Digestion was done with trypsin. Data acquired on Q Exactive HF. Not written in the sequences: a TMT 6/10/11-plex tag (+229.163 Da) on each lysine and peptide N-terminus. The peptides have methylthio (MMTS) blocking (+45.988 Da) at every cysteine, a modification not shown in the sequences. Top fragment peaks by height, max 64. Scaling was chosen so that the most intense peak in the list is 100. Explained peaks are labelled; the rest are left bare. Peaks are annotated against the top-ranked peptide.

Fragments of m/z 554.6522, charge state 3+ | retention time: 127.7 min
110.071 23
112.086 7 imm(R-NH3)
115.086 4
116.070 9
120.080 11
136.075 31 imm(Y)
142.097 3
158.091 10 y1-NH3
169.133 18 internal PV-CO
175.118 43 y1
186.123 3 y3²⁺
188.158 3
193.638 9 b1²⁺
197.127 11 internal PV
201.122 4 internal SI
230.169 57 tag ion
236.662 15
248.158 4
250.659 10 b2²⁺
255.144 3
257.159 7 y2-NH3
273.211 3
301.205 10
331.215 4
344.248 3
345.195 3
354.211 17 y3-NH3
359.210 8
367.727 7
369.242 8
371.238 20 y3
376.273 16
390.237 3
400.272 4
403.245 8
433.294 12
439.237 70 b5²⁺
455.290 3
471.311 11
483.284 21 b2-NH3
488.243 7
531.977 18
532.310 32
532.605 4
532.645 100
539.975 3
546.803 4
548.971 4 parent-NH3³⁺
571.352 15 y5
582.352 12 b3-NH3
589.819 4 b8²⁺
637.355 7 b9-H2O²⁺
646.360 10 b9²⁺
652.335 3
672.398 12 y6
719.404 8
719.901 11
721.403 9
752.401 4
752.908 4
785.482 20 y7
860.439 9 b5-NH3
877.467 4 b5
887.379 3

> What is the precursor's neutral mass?
1660.935 Da, from (m/z − 1.00728) × 3.

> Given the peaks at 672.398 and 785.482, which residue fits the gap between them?
The residue mass of leucine or isoleucine (L/I) is 113.084, which matches the gap of 113.084.

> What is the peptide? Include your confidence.
RNVYDLTSIPVR
Reliability: 99%

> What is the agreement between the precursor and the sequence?
The error is -7.0 ppm relative to the theoretical m/z of 554.6561.